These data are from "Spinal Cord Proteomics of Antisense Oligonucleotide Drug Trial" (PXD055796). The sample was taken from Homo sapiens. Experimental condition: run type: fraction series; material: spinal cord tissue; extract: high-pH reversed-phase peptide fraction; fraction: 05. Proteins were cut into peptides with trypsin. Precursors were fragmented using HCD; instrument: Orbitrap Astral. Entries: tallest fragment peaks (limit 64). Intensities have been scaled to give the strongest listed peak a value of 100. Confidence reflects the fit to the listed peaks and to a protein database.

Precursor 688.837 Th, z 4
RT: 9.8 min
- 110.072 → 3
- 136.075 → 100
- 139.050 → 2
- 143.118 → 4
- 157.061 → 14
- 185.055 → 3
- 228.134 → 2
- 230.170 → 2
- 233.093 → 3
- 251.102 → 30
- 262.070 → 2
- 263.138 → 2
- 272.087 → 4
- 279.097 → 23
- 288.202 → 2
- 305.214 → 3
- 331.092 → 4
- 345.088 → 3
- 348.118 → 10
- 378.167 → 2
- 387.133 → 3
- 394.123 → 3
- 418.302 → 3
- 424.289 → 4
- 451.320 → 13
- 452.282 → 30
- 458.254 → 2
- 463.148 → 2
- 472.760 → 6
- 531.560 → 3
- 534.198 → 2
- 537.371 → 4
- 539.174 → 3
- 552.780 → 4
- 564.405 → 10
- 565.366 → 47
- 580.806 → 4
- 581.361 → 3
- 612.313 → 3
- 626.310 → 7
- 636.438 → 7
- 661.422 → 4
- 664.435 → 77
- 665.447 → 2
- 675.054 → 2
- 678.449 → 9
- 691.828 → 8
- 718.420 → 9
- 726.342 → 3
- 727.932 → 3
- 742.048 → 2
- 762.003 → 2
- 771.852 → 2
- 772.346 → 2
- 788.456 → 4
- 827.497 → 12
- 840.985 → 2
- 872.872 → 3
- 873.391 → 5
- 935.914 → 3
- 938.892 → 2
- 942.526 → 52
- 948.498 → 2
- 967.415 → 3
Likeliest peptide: [+304.2071]-LYHPEC[+57.0215]FMC[+57.0215]SDC[+57.0215]GLNLK[+304.2071]
Probability: 99%
Modifications: a TMTpro tag on the N-terminus, carbamidomethylation on C6, carbamidomethylation on C9, carbamidomethylation on C12 and a TMTpro tag on K17 | Calculated mass: 2751.3138 Da | Bond coverage: 12 of 16 | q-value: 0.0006 | Source protein: PDZ and LIM domain protein 4 (PDLIM4, P50479) | Position in protein: 273-289 | Residues the ladder does not order: P4-E5, S10-D11, C12-L14
Fragment annotation: 110.07 H immonium, 136.08 Y immonium, 305.21 tag ion, 387.13 PEC[+57.0215] internal, 418.30 b1, 451.32 y1, 472.76 b5^2+, 534.20 PEC[+57.0215]F internal, 552.78 b6^2+, 564.41 y2, 581.36 b2, 626.31 b7^2+, 661.42 y3-17, 678.45 y3, 691.83 b8^2+, 718.42 b3, 771.85 b9^2+, 872.87 b11^2+